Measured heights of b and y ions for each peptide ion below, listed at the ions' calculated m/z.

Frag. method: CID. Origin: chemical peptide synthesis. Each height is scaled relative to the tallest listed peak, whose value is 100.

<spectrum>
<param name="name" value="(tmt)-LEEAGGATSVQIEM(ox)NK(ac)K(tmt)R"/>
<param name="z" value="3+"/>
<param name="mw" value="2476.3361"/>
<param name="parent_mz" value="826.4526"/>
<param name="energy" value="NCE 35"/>
<mass>266.692 343.254 351.745 408.766 472.297 482.284 532.377 546.805 601.339 603.347 667.377 672.377 702.482 716.911 729.398 760.427 786.419 810.951 816.525 846.469 857.457 874.980 903.491 939.009 958.504 963.561 973.491 1003.531 1045.536 1068.052 1092.603 1144.605 1152.120 1205.687 1272.663 1333.746 1385.747 1432.814 1514.790 1519.846 1945.974</mass>
<intensity>2 37 5 10 65 31 9 19 86 14 7 51 13 13 36 18 100 26 15 15 45 12 52 91 27 13 14 70 23 79 66 33 47 12 22 5 12 2 25 1 1</intensity>
<label>"y2^2+" "b1" "y3^2+" "y4^2+" "b2" "y5^2+" "y2" "y6^2+" "b3" "y7^2+" "y8^2+" "b4" "y3" "y9^2+" "b5" "y10^2+" "b6" "y11^2+" "y4" "y12^2+" "b7" "y13^2+" "y14^2+" "y15^2+" "b8" "y5" "b16^2+" "y16^2+" "b9" "y17^2+" "y6" "b10" "b17^2+" "y7" "b11" "y8" "b12" "y9" "b13" "y10" "b16"</label>
</spectrum>

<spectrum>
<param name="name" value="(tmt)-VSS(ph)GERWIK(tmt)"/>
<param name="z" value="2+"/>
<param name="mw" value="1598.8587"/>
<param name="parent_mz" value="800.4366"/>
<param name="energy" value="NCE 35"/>
<mass>329.239 376.276 416.271 489.360 509.306 583.269 592.805 612.802 636.321 640.290 675.439 769.333 831.540 925.434 960.583 1017.604 1111.514 1184.603 1224.598 1271.635</mass>
<intensity>26 70 19 20 10 4 4 4 6 1 49 49 65 24 5 100 10 5 39 7</intensity>
<label>"b1" "y1" "b2" "y2" "y6^2+" "b3" "y7^2+" "b8^2+" "y8^2+" "b4" "y3" "b5" "y4" "b6" "y5" "y6" "b7" "y7" "b8" "y8"</label>
</spectrum>

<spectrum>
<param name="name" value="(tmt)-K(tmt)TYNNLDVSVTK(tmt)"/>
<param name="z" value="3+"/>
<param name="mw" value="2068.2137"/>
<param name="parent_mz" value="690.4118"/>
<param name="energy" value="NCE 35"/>
<mass>376.276 426.273 477.323 483.295 540.316 576.392 587.428 596.858 654.372 663.424 703.906 747.422 762.492 796.956 847.480 851.539 877.519 965.582 990.603 1079.625 1104.646 1307.736</mass>
<intensity>7 3 28 7 20 14 2 18 100 37 21 18 28 5 7 1 17 1 3 1 1 2</intensity>
<label>"y1" "b3^2+" "y2" "b4^2+" "b5^2+" "y3" "b1" "b6^2+" "b7^2+" "y4" "b8^2+" "b9^2+" "y5" "b10^2+" "b11^2+" "b3" "y6" "b4" "y7" "b5" "y8" "b7"</label>
</spectrum>

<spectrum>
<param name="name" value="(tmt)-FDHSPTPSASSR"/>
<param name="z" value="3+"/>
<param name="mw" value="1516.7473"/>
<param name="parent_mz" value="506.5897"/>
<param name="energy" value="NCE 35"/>
<mass>175.119 302.656 315.166 353.180 358.682 377.239 401.706 407.208 420.220 445.222 457.732 492.266 549.775 571.265 585.293 604.305 628.809 629.324 672.325 705.353 716.357 802.405 889.437 914.457</mass>
<intensity>2 34 27 5 78 2 68 7 6 14 59 21 2 1 2 100 2 28 2 9 63 44 2 4</intensity>
<label>"y1" "y6^2+" "b3^2+" "y7^2+" "b4^2+" "b1" "y8^2+" "b5^2+" "y4" "y9^2+" "b6^2+" "b2" "b8^2+" "y11^2+" "b9^2+" "y6" "b10^2+" "b3" "b11^2+" "y7" "b4" "y8" "y9" "b6"</label>
</spectrum>

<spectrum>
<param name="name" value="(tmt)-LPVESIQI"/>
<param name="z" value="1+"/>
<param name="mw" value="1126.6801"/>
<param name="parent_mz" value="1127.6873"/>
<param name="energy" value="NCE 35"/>
<mass>343.254 440.307 539.375 668.418 755.450 785.440 868.534 996.593</mass>
<intensity>13 3 15 48 66 40 85 100</intensity>
<label>"b1" "b2" "b3" "b4" "b5" "y7" "b6" "b7"</label>
</spectrum>

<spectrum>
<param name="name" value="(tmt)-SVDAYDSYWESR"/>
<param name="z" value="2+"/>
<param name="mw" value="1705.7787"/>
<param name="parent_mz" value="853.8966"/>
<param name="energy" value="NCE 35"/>
<mass>262.151 317.202 416.271 531.298 602.335 765.398 827.368 880.425 1105.458 1130.520 1176.496 1291.523 1390.591 1445.642</mass>
<intensity>14 14 7 86 14 14 100 86 7 14 79 7 7 21</intensity>
<label>"y2" "b1" "b2" "b3" "b4" "b5" "y6" "b6" "y8" "b8" "y9" "y10" "y11" "b10"</label>
</spectrum>

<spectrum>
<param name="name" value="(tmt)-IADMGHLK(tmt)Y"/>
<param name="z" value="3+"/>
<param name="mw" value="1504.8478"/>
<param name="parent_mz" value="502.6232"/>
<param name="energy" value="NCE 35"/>
<mass>326.715 343.254 395.245 414.291 423.755 427.723 484.265 489.276 529.318 539.339 652.423 660.359 717.380 846.503 854.439</mass>
<intensity>2 2 33 19 5 64 30 100 97 73 47 6 36 3 3</intensity>
<label>"y3^2+" "b1" "y4^2+" "b2" "y5^2+" "b6^2+" "b7^2+" "y6^2+" "b3" "y2" "y3" "b4" "b5" "y5" "b6"</label>
</spectrum>

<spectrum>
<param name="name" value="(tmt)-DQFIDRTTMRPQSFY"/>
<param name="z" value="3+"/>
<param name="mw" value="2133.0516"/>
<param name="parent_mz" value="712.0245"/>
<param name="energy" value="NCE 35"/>
<mass>329.150 345.197 416.182 473.256 502.772 544.240 553.296 565.769 603.819 620.324 641.293 643.819 669.340 701.333 733.408 747.390 757.875 795.917 797.394 831.409 848.435 859.946 895.438 903.462 928.435 976.996 1004.536 1029.482 1130.530 1286.631 1337.672</mass>
<intensity>5 33 1 15 16 7 9 1 7 35 16 99 13 9 20 24 5 7 5 11 100 4 80 3 8 1 1 13 20 1 1</intensity>
<label>"y2" "b1" "y3" "b2" "b6^2+" "y4" "b7^2+" "y9^2+" "b8^2+" "b3" "y5" "y10^2+" "b9^2+" "y11^2+" "b4" "b10^2+" "y12^2+" "b11^2+" "y6" "y13^2+" "b5" "b12^2+" "y14^2+" "b13^2+" "y7" "b14^2+" "b6" "y8" "y9" "y10" "b9"</label>
</spectrum>

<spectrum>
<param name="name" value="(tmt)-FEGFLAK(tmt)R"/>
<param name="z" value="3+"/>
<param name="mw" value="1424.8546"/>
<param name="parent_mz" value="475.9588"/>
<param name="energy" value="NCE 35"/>
<mass>175.119 266.692 302.211 358.753 377.239 432.287 460.798 506.281 525.319 563.303 603.414 626.379 710.371 716.498 823.455 894.492</mass>
<intensity>14 1 4 7 10 7 100 29 16 28 2 72 33 1 9 4</intensity>
<label>"y1" "y2^2+" "y3^2+" "y4^2+" "b1" "y5^2+" "y6^2+" "b2" "y7^2+" "b3" "y3" "b7^2+" "b4" "y4" "b5" "b6"</label>
</spectrum>